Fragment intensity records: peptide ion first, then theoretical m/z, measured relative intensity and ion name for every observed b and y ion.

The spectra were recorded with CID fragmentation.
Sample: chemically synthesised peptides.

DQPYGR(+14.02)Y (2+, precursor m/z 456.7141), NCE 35
(731.3471 | 0.01) b6
(669.3355 | 1.00) y5
(572.2827 | 0.02) y4
(504.2089 | 0.01) b4
(409.2194 | 0.03) y3
(366.1772 | 0.01) b6^2
(335.1714 | 0.11) y5^2
(244.0928 | 0.45) b2

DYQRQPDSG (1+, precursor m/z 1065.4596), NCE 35
(990.4276 | 0.03) b8
(950.4326 | 0.75) y8
(903.3955 | 1.00) b7
(788.3686 | 0.20) b6
(691.3158 | 0.05) b5
(563.2573 | 0.08) b4

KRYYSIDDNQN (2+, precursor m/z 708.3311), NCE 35
(1287.5601 | 0.10) y10
(1283.6014 | 0.03) b10
(1155.5430 | 0.18) b9
(1131.4589 | 0.05) y9
(1041.5000 | 1.00) b8
(968.3956 | 0.05) y8
(926.4730 | 0.93) b7
(811.4461 | 0.50) b6
(805.3323 | 0.08) y7
(718.3002 | 0.02) y6
(698.3621 | 0.08) b5
(644.2836 | 0.12) y10^2
(642.3044 | 0.63) b10^2
(611.3300 | 0.35) b4
(605.2162 | 0.09) y5
(578.2751 | 0.12) b9^2
(521.2536 | 0.13) b8^2
(490.1892 | 0.10) y4
(463.7402 | 0.04) b7^2
(448.2667 | 0.04) b3
(375.1623 | 0.18) y3
(285.2033 | 0.05) b2
(261.1194 | 0.09) y2

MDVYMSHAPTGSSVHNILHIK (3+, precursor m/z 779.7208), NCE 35
(1463.6294 | 0.06) b14
(1402.7802 | 0.15) y13
(1364.5609 | 0.04) b13
(1204.6797 | 0.04) y11
(1190.4969 | 0.04) b11
(1133.4755 | 0.04) b10
(1103.5574 | 0.28) y20^2
(1096.0248 | 0.46) b20^2
(1060.6262 | 0.07) y9
(1046.0438 | 0.22) y19^2
(1039.4828 | 0.74) b19^2
(1032.4277 | 0.06) b9
(996.5096 | 0.67) y18^2
(973.5942 | 0.09) y8
(970.9533 | 0.20) b18^2
(935.3750 | 0.24) b8
(914.9780 | 0.87) y17^2
(914.4113 | 0.13) b17^2
(874.5258 | 0.41) y7
(864.3379 | 0.11) b7
(857.8693 | 0.13) b16^2
(849.4577 | 0.81) y16^2
(805.9417 | 0.24) y15^2
(800.8478 | 0.13) b15^2
(737.4669 | 1.00) y6
(732.3183 | 0.13) b14^2
(727.2789 | 0.07) b6
(701.8937 | 0.69) y13^2
(682.7841 | 0.04) b13^2
(653.3673 | 0.07) y12^2
(640.2469 | 0.09) b5
(639.2681 | 0.06) b12^2
(623.4239 | 0.13) y5
(602.8435 | 0.11) y11^2
(595.7521 | 0.09) b11^2
(574.3328 | 0.06) y10^2
(567.2413 | 0.04) b10^2
(530.8167 | 0.07) y9^2
(510.3398 | 0.13) y4
(509.2065 | 0.09) b4
(487.3007 | 0.09) y8^2
(437.7665 | 0.15) y7^2
(432.6726 | 0.02) b7^2
(397.2558 | 0.13) y3
(369.2371 | 0.04) y6^2
(346.1431 | 0.17) b3
(260.1969 | 0.06) y2
(247.0747 | 0.09) b2

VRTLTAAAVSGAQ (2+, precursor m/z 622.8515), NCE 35
(1098.6266 | 0.50) b12
(1027.5895 | 0.10) b11
(989.5262 | 0.02) y11
(970.5680 | 0.28) b10
(883.5359 | 1.00) b9
(784.4676 | 0.34) b8
(775.3945 | 0.06) y9
(713.4304 | 0.25) b7
(674.3468 | 0.07) y8
(642.3933 | 0.11) b6
(603.3097 | 0.15) y7
(573.3173 | 0.04) y12^2
(571.3562 | 0.09) b5
(549.8170 | 0.18) b12^2
(532.2725 | 0.22) y6
(514.2984 | 0.09) b11^2
(485.7876 | 0.02) b10^2
(470.3085 | 0.07) b4
(461.2354 | 0.24) y5
(442.2716 | 0.03) b9^2
(362.1670 | 0.48) y4
(275.1350 | 0.07) y3
(256.1768 | 0.01) b2
(218.1135 | 0.06) y2

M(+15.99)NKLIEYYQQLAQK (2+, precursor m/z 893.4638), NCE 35
(1639.8148 | 0.03) b13
(1511.7562 | 0.13) b12
(1440.7191 | 0.16) b11
(1396.7471 | 0.41) y11
(1327.6351 | 0.09) b10
(1283.6631 | 0.58) y10
(1199.5765 | 0.09) b9
(1170.5790 | 1.00) y9
(1071.5179 | 0.12) b8
(1041.5364 | 0.54) y8
(908.4546 | 0.12) b7
(878.4730 | 0.47) y7
(820.4111 | 0.20) b13^2
(819.9461 | 0.10) y13^2
(756.3818 | 0.09) b12^2
(745.3913 | 0.24) b6
(720.8632 | 0.07) b11^2
(715.4097 | 0.23) y6
(698.8772 | 0.06) y11^2
(664.3212 | 0.06) b10^2
(616.3487 | 0.37) b5
(600.2919 | 0.05) b9^2
(587.3511 | 0.11) y5
(585.7931 | 0.04) y9^2
(536.2626 | 0.01) b8^2
(521.2719 | 0.02) y8^2
(503.2646 | 0.34) b4
(459.2926 | 0.16) y4
(454.7310 | 0.03) b7^2
(390.1806 | 0.20) b3
(346.2085 | 0.16) y3

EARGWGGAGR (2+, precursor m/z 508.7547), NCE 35
(887.4595 | 0.05) y9
(842.3904 | 0.77) b9
(816.4224 | 0.07) y8
(785.3689 | 0.61) b8
(714.3318 | 0.36) b7
(660.3212 | 0.04) y7
(657.3104 | 0.19) b6
(603.2997 | 0.04) y6
(600.2889 | 0.27) b5
(444.2334 | 0.39) y9^2
(417.2205 | 1.00) y5
(414.2096 | 0.06) b4
(408.7148 | 0.63) y8^2
(393.1881 | 0.48) b8^2
(360.1990 | 0.30) y4
(357.1881 | 0.04) b3
(330.6642 | 0.05) y7^2
(329.1588 | 0.04) b6^2
(303.1775 | 0.14) y3
(302.1535 | 0.13) y6^2
(232.1404 | 0.11) y2
(209.1139 | 0.02) y5^2
(201.0870 | 0.06) b2
(175.1190 | 0.29) y1